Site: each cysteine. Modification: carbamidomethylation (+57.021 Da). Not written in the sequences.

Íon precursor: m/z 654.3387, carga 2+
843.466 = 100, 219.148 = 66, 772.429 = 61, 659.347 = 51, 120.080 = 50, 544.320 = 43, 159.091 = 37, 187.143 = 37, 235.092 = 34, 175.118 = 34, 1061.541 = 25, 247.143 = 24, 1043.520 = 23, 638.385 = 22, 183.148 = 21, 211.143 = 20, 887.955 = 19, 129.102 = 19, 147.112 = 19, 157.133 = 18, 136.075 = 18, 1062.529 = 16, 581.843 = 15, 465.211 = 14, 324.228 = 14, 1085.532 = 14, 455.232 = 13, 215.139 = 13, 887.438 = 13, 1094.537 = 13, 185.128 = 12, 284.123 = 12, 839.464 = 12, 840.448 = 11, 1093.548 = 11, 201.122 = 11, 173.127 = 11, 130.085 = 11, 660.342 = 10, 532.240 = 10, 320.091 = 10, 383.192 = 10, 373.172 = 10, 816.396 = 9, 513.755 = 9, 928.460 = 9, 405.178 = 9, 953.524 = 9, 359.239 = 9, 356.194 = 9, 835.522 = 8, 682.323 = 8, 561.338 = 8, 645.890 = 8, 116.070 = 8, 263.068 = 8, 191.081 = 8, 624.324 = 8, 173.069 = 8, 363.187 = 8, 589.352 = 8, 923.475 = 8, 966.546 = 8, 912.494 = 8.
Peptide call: VFW(diox)ALDANLAR (good, 90%)
Modified residues: dioxidation on W3
Precursor mass error: -3.2 ppm
Intensity explained: 49%
Bonds covered: 8 of 10
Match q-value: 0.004
Measured neutral mass: 1306.663 Da
Ions assigned: 175.118: y1, 359.239: y3, 544.320: y5, 659.347: y6, 772.429: y7, 843.466: y8, 1061.541: y9, 247.143: b2, 465.211: b3, 1062.529: b9, 1043.520: y9-H2O, 219.148: a2, 157.133: internal-AL-CO, 185.128: internal-AL, 120.080: immonium F, 159.091: immonium W

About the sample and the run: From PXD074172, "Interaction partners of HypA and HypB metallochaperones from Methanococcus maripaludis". Biological source: Methanococcus maripaludis. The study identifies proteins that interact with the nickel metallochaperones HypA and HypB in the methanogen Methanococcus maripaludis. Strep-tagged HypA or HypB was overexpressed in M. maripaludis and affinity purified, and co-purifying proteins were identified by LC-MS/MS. Sample conditions: material: Strep-Tactin affinity-purified protein complexes. Proteins were digested with trypsin. The experiment used Orbitrap Fusion Lumos as its mass spectrometer.